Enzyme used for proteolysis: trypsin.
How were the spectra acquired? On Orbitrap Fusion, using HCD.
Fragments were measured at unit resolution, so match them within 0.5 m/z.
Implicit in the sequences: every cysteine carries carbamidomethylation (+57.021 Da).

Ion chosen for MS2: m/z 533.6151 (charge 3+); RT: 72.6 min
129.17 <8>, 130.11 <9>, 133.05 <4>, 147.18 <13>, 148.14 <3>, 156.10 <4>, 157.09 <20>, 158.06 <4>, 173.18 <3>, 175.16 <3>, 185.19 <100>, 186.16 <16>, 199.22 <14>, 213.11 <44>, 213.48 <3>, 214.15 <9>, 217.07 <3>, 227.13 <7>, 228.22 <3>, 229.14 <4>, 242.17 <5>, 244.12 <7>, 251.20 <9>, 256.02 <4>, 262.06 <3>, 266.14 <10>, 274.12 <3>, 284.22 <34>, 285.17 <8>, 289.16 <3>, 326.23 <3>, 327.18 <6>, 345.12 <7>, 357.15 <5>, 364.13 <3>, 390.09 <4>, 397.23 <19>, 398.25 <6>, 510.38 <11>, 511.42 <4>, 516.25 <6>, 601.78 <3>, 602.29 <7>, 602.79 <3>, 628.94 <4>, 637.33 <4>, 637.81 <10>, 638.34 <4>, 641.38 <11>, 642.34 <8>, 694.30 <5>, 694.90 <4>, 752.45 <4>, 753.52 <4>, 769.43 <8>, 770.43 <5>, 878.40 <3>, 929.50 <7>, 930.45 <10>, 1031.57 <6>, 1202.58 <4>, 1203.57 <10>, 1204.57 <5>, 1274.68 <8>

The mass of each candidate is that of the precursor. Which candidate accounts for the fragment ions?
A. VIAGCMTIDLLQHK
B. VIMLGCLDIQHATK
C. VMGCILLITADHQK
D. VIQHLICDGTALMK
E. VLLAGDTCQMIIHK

E. Matched b and y ions stand at 6 for A, 4 for B, 1 for C, 3 for D and 16 for E.

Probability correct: 0.99
Assigned peaks: 147.18 y1 +K, 284.22 y2 +H, 510.38 y4 +II, 641.38 y5 +M, 769.43 y6 +Q, 929.50 y7 +C, 637.33 y11++, 213.11 b2 +VL, 326.23 b3 +L, 129.17 y1-H2O, 130.11 y1-NH3, 266.14 y2-H2O, 752.45 y6-NH3, 185.19 a2, 930.45 a9, 199.22 y3++ or b4++, 397.23 y3 or b4, 511.42 y4 isotope, 770.43 y6 isotope